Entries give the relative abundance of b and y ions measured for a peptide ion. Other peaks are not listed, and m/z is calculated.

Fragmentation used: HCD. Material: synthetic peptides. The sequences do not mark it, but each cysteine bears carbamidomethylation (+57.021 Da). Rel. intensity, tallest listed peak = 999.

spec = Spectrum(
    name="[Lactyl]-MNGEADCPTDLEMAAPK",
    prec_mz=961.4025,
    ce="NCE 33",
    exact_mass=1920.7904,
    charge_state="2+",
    moz=np.array([1072.5343, 244.1656, 315.2027, 147.1128, 386.2398, 759.4069, 517.2803, 646.3229, 874.4339, 975.4816]),
    relInt=np.array([999, 913, 510, 280, 277, 242, 205, 170, 126, 125]),
    ion=["y10", "y2", "y3", "y1", "y4", "y7", "y5", "y6", "y8", "y9"]
)

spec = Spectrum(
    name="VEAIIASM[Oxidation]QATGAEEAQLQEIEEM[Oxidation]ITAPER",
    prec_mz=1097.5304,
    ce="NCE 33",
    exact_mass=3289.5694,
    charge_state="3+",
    moz=np.array([401.2143, 573.2991, 472.2514, 175.1190, 304.1616, 1188.5929, 686.3832, 300.1554, 413.2395, 229.1183, 526.3235]),
    relInt=np.array([999, 555, 479, 315, 283, 266, 260, 241, 208, 173, 90]),
    ion=["y3", "y5", "y4", "y1", "y2", "b12", "y6", "b3", "b4", "b2", "b5"]
)

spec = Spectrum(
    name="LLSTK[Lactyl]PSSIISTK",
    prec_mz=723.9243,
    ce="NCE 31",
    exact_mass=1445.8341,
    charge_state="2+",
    moz=np.array([832.4775, 227.1754, 1220.6732, 147.1128, 516.8004, 314.2074, 1032.5935, 335.1925, 448.2766, 248.1605, 735.4247, 648.3926, 1133.6412, 615.3712, 799.4560, 1333.7573, 561.3607, 415.2551, 567.3243, 416.7424, 500.2897, 667.3823, 610.8403]),
    relInt=np.array([999, 347, 220, 160, 153, 149, 144, 80, 65, 61, 38, 35, 31, 27, 23, 21, 18, 14, 12, 12, 7, 7, 2]),
    ion=["y8", "b2", "y11", "y1", "y9^2", "b3", "y9", "y3", "y4", "y2", "y7", "y6", "y10", "b5", "b7", "y12", "y5", "b4", "y10^2", "y8^2", "b9^2", "y12^2", "y11^2"]
)

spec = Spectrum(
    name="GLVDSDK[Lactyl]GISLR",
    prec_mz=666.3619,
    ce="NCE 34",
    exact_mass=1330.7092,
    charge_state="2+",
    moz=np.array([1062.5426, 947.5156, 545.3406, 745.4567, 171.1128, 375.2350, 1161.6110, 175.1190, 860.4836, 1044.5208, 488.3191, 288.2030, 270.1812, 385.2082, 430.7455, 373.2320]),
    relInt=np.array([999, 518, 380, 374, 352, 297, 264, 224, 181, 92, 70, 66, 50, 20, 13, 12]),
    ion=["y9", "y8", "y5", "y6", "b2", "y3", "y10", "y1", "y7", "b10", "y4", "y2", "b3", "b4", "y7^2", "y6^2"]
)

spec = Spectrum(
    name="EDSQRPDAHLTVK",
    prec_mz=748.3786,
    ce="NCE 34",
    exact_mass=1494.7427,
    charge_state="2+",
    moz=np.array([147.1128, 597.3719, 347.2289, 460.3130, 668.4090, 246.1812, 332.1089, 245.0768, 1036.4442, 1250.5760]),
    relInt=np.array([999, 984, 809, 719, 577, 384, 309, 300, 161, 145]),
    ion=["y1", "y5", "y3", "y4", "y6", "y2", "b3", "b2", "b9", "b11"]
)

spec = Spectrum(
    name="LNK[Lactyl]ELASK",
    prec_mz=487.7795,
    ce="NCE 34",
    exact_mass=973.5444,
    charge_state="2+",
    moz=np.array([861.4677, 147.1128, 747.4247, 305.1819, 418.2660, 234.1448, 547.3086, 228.1343, 557.2930, 428.2504, 431.2375, 374.2160]),
    relInt=np.array([999, 839, 820, 586, 537, 502, 495, 321, 263, 183, 105, 56]),
    ion=["y7", "y1", "y6", "y3", "y4", "y2", "y5", "b2", "b4", "b3", "y7^2", "y6^2"]
)

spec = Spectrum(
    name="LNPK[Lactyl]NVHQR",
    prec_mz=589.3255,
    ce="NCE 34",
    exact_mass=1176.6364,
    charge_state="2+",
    moz=np.array([475.7620, 950.5167, 653.3478, 228.1343, 440.2365, 853.4639, 303.1775, 175.1190, 427.2356, 539.3049, 532.7834, 1064.5596]),
    relInt=np.array([999, 850, 311, 167, 139, 120, 103, 96, 58, 51, 27, 18]),
    ion=["y7^2", "y7", "y5", "b2", "y3", "y6", "y2", "y1", "y6^2", "y4", "y8^2", "y8"]
)